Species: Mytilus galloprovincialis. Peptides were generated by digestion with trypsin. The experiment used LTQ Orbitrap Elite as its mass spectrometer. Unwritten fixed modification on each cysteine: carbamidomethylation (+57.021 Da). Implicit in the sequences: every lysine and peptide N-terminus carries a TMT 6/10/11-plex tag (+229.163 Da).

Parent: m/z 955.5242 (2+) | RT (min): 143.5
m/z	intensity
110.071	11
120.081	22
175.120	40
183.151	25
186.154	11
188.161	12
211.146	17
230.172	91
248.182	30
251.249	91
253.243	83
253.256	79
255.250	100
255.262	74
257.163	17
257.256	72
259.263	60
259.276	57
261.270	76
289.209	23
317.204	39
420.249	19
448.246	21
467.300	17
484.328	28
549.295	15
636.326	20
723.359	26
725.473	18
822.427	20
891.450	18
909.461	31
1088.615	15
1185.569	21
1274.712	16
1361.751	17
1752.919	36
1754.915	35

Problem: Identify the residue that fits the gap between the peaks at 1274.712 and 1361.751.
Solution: The residue matching the gap of 87.039 is serine (S), residue mass 87.032.

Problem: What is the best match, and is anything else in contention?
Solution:
1. SMTSSVSFELQPIVR | near certain, 99%

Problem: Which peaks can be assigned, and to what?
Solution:
- 175.120: y1
- 484.328: y4
- 725.473: y6
- 1088.615: y9
- 1274.712: y11
- 1361.751: y12
- 317.204: b1
- 448.246: b2
- 549.295: b3
- 636.326: b4
- 723.359: b5
- 822.427: b6
- 909.461: b7
- 1185.569: b9
- 257.163: y2-NH3
- 467.300: y4-NH3
- 891.450: b7-H2O
- 289.209: a1
- 420.249: a2
- 120.081: imm(F)
- 230.172: cleaved tag